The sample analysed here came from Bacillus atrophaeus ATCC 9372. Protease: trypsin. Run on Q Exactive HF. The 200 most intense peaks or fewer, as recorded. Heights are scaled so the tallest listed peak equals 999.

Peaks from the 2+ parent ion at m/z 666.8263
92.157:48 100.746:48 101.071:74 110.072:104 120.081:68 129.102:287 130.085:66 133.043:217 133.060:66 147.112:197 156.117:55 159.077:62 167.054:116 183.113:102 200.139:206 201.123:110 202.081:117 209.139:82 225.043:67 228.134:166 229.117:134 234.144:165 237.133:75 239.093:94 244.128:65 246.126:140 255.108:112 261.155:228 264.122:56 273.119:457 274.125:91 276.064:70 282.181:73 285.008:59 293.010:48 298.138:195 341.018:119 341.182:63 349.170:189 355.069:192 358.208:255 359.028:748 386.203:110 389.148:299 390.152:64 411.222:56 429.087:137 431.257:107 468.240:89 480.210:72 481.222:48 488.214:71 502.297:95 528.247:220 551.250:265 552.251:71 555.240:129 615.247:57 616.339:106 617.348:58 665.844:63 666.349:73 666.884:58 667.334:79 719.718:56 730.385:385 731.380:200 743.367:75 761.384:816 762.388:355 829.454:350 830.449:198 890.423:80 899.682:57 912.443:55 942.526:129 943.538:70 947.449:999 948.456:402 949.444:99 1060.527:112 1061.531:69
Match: ASNIGEPIAMDSK
Confidence in the match: high
Next best: nothing close
Modified residues: none
Formula: C55H93N15O21S
Bond coverage: 10 of 12
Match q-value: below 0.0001
Source protein: Septum site-determining protein MinD (BATR1942_11760, A0ABN3ZBF1)
Stretches of unproven order: A1-S2, P7-I8
What each peak is: 129.10 is y1-H2O+ | 130.09 is y1-NH3+ | 147.11 is y1+ | 159.08 is b2+ | 234.14 is y2+ | 255.11 is b3-H2O+ | 273.12 is b3+ | 274.13 is b3+ M+1 | 282.18 is int. PIA | 349.17 is y3+ | 358.21 is a4+ | 386.20 is b4+ | 411.22 is int. EPIA | 480.21 is y4+ | 528.25 is int. PIAMD | 551.25 is y5+ | 552.25 is y5+ M+1 | 555.24 is b6-NH3+ | 743.37 is y7-H2O+ | 761.38 is y7+ | 762.39 is y7+ M+1 | 890.42 is y8+ | 947.45 is y9+ | 948.46 is y9+ M+1 | 1060.53 is y10+ | 1061.53 is y10+ M+1